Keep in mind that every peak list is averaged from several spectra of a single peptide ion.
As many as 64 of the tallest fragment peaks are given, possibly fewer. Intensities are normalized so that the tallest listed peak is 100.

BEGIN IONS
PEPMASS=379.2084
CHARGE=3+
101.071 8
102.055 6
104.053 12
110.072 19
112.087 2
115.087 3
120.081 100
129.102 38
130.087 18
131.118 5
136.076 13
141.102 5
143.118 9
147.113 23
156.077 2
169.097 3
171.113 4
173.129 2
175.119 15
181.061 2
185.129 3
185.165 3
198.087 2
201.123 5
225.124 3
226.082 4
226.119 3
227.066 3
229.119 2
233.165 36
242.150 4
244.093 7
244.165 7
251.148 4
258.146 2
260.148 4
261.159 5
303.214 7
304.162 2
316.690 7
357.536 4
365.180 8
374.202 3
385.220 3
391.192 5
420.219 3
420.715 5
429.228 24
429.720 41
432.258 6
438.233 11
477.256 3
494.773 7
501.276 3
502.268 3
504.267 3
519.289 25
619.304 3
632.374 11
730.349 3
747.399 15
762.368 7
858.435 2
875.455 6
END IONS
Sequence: FIQDLSERK - 0.99
Modified residues: none; Formula: C50H82N14O16; Calculated monoisotopic mass: 1134.6033 Da; Explained intensity: 71%; Protein: Transcription-repair-coupling factor (mfd, P30958); Species: Escherichia coli; Residues whose order the peaks leave open: none
Ion assignments: y1 +K (147.11); y2 +R (303.21); y3 +E (432.26); y4 +S (519.29); y4++ (260.15); y5 +L (632.37); y5++ (316.69); y6 +D (747.40); y6++ (374.20); y7 +Q (875.46); y7++ (438.23); y8++ +I (494.77); b2 +FI (261.16); y1-H2O (129.10); y1-NH3 (130.09); y4-H2O (501.28); y7-NH3 (858.44); y7-H2O++ (429.23); y7-NH3++ (429.72); a2 (233.17); internal LS-CO (173.13); internal LS (201.12); internal DL (229.12); internal IQ (242.15); internal QD (244.09); immonium Q (101.07); immonium E (102.06); immonium R-NH3 (112.09); immonium F (120.08)

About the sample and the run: Biological source: Escherichia coli. The fragments were produced by HCD.